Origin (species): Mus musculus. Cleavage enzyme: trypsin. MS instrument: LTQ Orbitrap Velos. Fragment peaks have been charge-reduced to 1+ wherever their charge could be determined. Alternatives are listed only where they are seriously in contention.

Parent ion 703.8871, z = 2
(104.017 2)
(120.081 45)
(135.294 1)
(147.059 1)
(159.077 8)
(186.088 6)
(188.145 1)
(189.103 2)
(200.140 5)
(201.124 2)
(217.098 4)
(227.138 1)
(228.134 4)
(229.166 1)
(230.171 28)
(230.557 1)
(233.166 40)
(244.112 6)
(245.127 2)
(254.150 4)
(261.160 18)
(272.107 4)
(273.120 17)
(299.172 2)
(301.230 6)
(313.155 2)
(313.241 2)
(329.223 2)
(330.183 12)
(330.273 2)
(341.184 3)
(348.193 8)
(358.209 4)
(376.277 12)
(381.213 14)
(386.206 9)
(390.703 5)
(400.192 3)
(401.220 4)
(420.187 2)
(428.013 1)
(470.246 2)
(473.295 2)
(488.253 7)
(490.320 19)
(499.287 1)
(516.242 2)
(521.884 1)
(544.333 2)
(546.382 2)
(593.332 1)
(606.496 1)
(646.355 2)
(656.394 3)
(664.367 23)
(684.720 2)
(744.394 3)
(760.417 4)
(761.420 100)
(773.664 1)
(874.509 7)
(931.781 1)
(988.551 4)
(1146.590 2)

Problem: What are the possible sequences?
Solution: FISANLPC[Propionamide]NK[TMT6plex], probability 99%

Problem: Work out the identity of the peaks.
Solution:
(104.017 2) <unknown>
(120.081 45) <imm(F)>
(135.294 1) <unknown>
(147.059 1) <unknown>
(159.077 8) <int SA>
(186.088 6) <int AN>
(188.145 1) <unknown>
(189.103 2) <unknown>
(200.140 5) <int NL-CO>
(201.124 2) <int IS>
(217.098 4) <unknown>
(227.138 1) <unknown>
(228.134 4) <int NL>
(229.166 1) <unknown>
(230.171 28) <whole tag>
(230.557 1) <unknown>
(233.166 40) <a_2+>
(244.112 6) <int PC[Propionamide]-CO>
(245.127 2) <unknown>
(254.150 4) <unknown>
(261.160 18) <b_2+>
(272.107 4) <int PC[Propionamide]>
(273.120 17) <int SAN>
(299.172 2) <int ANL>
(301.230 6) <unknown>
(313.155 2) <unknown>
(313.241 2) <unknown>
(329.223 2) <unknown>
(330.183 12) <b_3-H2O+>
(330.273 2) <unknown>
(341.184 3) <unknown>
(348.193 8) <b_3+>
(358.209 4) <unknown>
(376.277 12) <y_1+>
(381.213 14) <unknown>
(386.206 9) <int ISAN>
(390.703 5) <unknown>
(400.192 3) <unknown>
(401.220 4) <b_4-H2O+>
(420.187 2) <unknown>
(428.013 1) <unknown>
(470.246 2) <unknown>
(473.295 2) <y_2-NH3+>
(488.253 7) <unknown>
(490.320 19) <y_2+>
(499.287 1) <unknown>
(516.242 2) <b_5-NH3+>
(521.884 1) <unknown>
(544.333 2) <unknown>
(546.382 2) <unknown>
(593.332 1) <unknown>
(606.496 1) <unknown>
(646.355 2) <b_6+>
(656.394 3) <unknown>
(664.367 23) <y_3+>
(684.720 2) <unknown>
(744.394 3) <y_4-NH3+>
(760.417 4) <unknown>
(761.420 100) <y_4+>
(773.664 1) <unknown>
(874.509 7) <y_5+>
(931.781 1) <unknown>
(988.551 4) <y_6+>
(1146.590 2) <unknown>

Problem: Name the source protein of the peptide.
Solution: Receptor-type tyrosine-protein phosphatase delta (Ptprd, Q64487), residues 1661 to 1670.

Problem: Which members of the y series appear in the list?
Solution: y1, y2, y3, y4, y5 and y6.

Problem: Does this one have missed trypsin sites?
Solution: None present.

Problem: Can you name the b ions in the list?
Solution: b2, b3 and b6.